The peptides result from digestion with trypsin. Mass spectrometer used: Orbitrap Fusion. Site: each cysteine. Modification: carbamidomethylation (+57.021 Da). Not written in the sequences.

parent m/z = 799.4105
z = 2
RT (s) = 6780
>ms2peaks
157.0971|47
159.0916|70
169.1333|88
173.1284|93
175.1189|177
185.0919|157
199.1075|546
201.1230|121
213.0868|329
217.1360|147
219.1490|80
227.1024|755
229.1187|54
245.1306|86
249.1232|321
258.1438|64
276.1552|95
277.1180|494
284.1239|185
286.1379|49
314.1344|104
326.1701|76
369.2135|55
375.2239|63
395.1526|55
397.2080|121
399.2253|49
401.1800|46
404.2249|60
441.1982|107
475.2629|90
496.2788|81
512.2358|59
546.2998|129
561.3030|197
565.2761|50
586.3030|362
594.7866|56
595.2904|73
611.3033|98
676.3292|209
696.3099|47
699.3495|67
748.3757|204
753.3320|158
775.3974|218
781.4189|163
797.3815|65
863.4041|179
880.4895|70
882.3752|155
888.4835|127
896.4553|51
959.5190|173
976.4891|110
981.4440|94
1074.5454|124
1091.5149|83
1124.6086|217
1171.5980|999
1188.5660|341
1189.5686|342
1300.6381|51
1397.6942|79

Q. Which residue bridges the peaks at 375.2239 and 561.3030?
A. Peak-to-peak difference 186.0791; matches tryptophan (W), residue mass 186.0793.

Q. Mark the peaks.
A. y2 +EK 276.1552, y3 +V 375.2239, y4 +W 561.3030, y5 +D 676.3292, y6 +V 775.3974, y7 +L 888.4835, y8 +A 959.5190, y9 +D 1074.5454, y10 +P 1171.5980, y10²⁺ 586.3030, y11 +E 1300.6381, y12 +P 1397.6942, y12²⁺ 699.3495, b2 +LS 201.1230, y2-H2O 258.1438, a2 173.1284, internal-PDA 284.1239, internal-SPE 314.1344, internal-PDAL 397.2080, internal-DALV 399.2253, internal-VDW 401.1800, internal-PDALV 496.2788, internal-PDALVD 611.3033, imm(W) 159.0916

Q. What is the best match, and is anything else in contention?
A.
1. LSPEPDALVDWVEK (prob. 99%)
Probably co-isolated: FEMPDLDAMAAATGR (2+), giving y1 175.1189, b2 277.1180, y4 404.2249, y5 475.2629, y6 546.2998, y8 748.3757, y9 863.4041, y10 976.4891, y11 1091.5149, y12 1188.5660